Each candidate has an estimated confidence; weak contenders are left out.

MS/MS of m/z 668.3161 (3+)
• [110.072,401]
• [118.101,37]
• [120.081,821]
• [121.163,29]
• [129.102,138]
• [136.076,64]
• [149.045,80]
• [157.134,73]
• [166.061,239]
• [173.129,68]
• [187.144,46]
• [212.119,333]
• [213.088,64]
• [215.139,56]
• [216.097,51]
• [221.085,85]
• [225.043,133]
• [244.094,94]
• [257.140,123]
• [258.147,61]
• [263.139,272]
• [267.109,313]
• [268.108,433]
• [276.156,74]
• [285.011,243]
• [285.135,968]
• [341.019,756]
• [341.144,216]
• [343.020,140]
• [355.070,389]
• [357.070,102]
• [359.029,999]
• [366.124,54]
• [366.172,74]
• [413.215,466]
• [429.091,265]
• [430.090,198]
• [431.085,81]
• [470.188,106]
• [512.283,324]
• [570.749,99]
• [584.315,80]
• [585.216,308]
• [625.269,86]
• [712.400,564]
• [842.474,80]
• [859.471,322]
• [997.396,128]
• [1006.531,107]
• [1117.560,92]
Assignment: FHPDQEDQFFSLVHEK
Certainty: 99%
Alternatives: none
Mods: none
Molecular formula: C92H127N23O28
Precursor mass error: +2.2 ppm
Bonds covered: 8 of 15
Protein: FAST kinase domain-containing protein 4 (TBRG4, Q969Z0)
Protein positions: 381-396
Organism: Homo sapiens
Residues whose order the peaks leave open: F1-H2, P3-Q5, E6-Q8, S11-L12, E15-K16
Annotated peaks:
• [110.072,401] "imm(H)"
• [118.101,37] "?"
• [120.081,821] "imm(F)"
• [121.163,29] "?"
• [129.102,138] "y1-H2O+"
• [136.076,64] "?"
• [149.045,80] "?"
• [157.134,73] "?"
• [166.061,239] "?"
• [173.129,68] "?"
• [187.144,46] "?"
• [212.119,333] "?"
• [213.088,64] "int(PD)"
• [215.139,56] "?"
• [216.097,51] "int(DQ-CO)"
• [221.085,85] "?"
• [225.043,133] "?"
• [244.094,94] "int(DQ)"
• [257.140,123] "a2+"
• [258.147,61] "y2-H2O+"
• [263.139,272] "?"
• [267.109,313] "int(HE)"
• [268.108,433] "?"
• [276.156,74] "y2+"
• [285.011,243] "?"
• [285.135,968] "b2+"
• [341.019,756] "?"
• [341.144,216] "int(PDQ)"
• [343.020,140] "?"
• [355.070,389] "?"
• [357.070,102] "?"
• [359.029,999] "?"
• [366.124,54] "?"
• [366.172,74] "?"
• [413.215,466] "y3+"
• [429.091,265] "?"
• [430.090,198] "?"
• [431.085,81] "?"
• [470.188,106] "int(PDQE)"
• [512.283,324] "y4+"
• [570.749,99] "?"
• [584.315,80] "?"
• [585.216,308] "int(PDQED)"
• [625.269,86] "b5+"
• [712.400,564] "y6+"
• [842.474,80] "?"
• [859.471,322] "y7+"
• [997.396,128] "b8+"
• [1006.531,107] "y8+"
• [1117.560,92] "y9-NH3+"

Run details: The sample was taken from Homo sapiens. Fragment ions were generated by HCD.